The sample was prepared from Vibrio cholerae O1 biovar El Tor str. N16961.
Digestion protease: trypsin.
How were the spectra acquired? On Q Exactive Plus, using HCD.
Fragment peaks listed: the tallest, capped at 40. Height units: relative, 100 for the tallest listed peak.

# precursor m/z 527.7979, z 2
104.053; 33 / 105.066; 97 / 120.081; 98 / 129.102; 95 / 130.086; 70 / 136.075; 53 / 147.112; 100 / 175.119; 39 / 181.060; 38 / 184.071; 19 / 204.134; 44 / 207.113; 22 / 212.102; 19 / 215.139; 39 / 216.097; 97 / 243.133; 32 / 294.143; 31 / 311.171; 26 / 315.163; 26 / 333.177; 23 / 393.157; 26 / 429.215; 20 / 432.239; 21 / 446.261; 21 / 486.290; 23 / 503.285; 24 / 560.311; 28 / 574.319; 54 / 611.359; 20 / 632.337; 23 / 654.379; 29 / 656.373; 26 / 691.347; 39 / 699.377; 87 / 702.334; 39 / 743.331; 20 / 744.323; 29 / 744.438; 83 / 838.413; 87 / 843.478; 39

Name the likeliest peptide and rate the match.
NPVGLAAGLDK
Assignment confidence: 99%

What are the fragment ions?
129.102: y1-H2O; 130.086: y1-NH3; 147.112: y1; 212.102: b2; 294.143: b3-NH3; 311.171: b3; 432.239: y4; 503.285: y5; 574.319: y6; 744.438: y8; 843.478: y9

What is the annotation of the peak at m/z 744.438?
m/z: 744.438 | Ion: y8 | Description: the last 8 residues (GLAAGLDK), charge 1+

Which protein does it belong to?
Dihydroorotate dehydrogenase (quinone) (pyrD, Q9KRZ2), residues 56 to 66.

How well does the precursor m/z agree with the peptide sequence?
Computed m/z 527.7982, giving -0.6 ppm error.